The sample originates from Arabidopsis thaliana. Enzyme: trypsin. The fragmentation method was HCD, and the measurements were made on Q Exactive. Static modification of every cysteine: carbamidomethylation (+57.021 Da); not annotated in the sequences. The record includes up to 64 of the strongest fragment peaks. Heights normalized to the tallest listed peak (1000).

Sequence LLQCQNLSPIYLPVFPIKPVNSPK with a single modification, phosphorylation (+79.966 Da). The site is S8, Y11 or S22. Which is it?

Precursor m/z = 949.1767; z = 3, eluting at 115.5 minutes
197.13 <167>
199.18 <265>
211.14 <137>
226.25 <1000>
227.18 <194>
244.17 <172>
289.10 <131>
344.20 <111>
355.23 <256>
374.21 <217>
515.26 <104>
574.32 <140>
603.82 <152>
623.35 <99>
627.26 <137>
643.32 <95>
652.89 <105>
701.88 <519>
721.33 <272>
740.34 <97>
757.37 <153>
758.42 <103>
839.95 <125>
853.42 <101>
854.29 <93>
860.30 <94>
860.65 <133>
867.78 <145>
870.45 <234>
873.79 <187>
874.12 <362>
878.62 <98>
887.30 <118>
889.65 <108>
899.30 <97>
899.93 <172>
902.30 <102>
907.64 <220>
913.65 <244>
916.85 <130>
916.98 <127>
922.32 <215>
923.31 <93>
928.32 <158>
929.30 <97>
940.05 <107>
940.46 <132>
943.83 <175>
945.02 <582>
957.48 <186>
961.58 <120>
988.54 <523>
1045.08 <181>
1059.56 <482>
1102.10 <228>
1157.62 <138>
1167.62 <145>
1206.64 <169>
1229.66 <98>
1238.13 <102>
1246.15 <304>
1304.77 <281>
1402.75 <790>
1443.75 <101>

Modified at S22: LLQCQNLSPIYLPVFPIKPVNS(ph)PK. S22 accounts for y12++ at 701.88, y9+ at 1059.56 and y12+ at 1402.75, which Y11 cannot do. The assignment to S22 agrees with y12++ at 701.88, y16++ at 945.02 and y12+ at 1402.75, while the assignment to S8 does not.

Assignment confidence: 99%
Peaks accounted for: [(197.13, "int(PV)"), (199.18, "a2+"), (211.14, "int(PI)"), (227.18, "b2+"), (244.17, "y2+"), (289.10, "int(QC)"), (344.20, "int(PVF)"), (355.23, "b3+"), (374.21, "int(PIY)"), (515.26, "b4+"), (603.82, "y10++"), (623.35, "y6-H3PO4+"), (643.32, "b5+"), (652.89, "y12-H3PO4++"), (701.88, "y12++"), (721.33, "y6+"), (740.34, "b6-NH3+"), (757.37, "b6+"), (758.42, "y13++"), (839.95, "y14++"), (853.42, "b7-NH3+"), (870.45, "b7+"), (873.79, "y22+++"), (874.12, "y22+++ isotope"), (940.46, "b8-NH3+"), (945.02, "y16++"), (957.48, "b8+"), (961.58, "y9-H3PO4+"), (988.54, "y17++"), (1045.08, "y18++"), (1059.56, "y9+"), (1102.10, "y19++"), (1157.62, "y20-NH3++"), (1167.62, "b10+"), (1206.64, "y10+"), (1246.15, "y21++"), (1304.77, "y12-H3PO4+"), (1402.75, "y12+")]